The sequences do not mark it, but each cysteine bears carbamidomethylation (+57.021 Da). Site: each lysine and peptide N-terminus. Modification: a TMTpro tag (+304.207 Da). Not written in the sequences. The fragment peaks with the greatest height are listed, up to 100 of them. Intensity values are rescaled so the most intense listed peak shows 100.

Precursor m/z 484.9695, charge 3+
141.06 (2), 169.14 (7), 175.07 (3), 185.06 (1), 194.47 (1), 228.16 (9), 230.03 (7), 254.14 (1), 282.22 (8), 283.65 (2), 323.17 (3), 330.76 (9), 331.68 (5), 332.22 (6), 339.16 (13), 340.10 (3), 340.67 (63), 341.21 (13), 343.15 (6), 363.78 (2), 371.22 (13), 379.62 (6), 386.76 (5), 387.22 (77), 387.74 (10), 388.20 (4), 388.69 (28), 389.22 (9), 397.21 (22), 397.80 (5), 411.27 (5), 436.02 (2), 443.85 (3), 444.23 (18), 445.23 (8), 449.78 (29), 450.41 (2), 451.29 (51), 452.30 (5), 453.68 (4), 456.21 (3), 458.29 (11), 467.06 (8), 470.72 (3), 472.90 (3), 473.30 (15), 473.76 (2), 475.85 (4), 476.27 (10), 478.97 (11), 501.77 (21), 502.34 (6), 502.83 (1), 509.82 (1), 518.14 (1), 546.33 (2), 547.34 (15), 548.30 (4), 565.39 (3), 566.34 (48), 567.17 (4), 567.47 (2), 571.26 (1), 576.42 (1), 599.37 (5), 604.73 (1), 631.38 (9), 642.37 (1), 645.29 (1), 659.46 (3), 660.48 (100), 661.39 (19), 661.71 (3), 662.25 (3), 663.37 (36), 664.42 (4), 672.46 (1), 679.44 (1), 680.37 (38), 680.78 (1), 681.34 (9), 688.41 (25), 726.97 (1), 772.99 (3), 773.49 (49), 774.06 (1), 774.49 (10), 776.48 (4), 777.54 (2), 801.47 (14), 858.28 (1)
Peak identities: 451.29 (y1 +K); 566.34 (y2 +D); 283.65 (y2(2+)); 680.37 (y3 +N); 340.67 (y3(2+)); 397.21 (y4(2+) +L); 547.34 (b2 +LE); 660.48 (b3 +I); 330.76 (b3(2+)); 773.49 (b4 +L); 387.22 (b4(2+)); 444.23 (b5(2+) +N); 501.77 (b6(2+) +D); 663.37 (y3-17); 776.48 (y4-17); 478.97 (prec-18(3+)); 452.30 (y1 iso1); 567.17 (y2 iso1); 661.39 (b3 iso1); 664.42 (y3-17 iso1); 777.54 (y4-17 iso1)
What it could be:
1. LEILNDK (99%)
Mods: only the fixed ones | Molecular formula: C53[13C]14H115N11[15N]4O19 | Theoretical neutral mass: 1451.8845 Da | Precursor error: +1.5 ppm | Cleavages seen: 5 of 6 | Order not shown by the fragments: L1-E2

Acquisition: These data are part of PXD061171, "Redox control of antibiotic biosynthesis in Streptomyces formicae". The material is from Streptomyces formicae. Peptides were produced with trypsin as the protease. Measured on Orbitrap Eclipse (CID). Fragment m/z values are accurate only to about 0.5.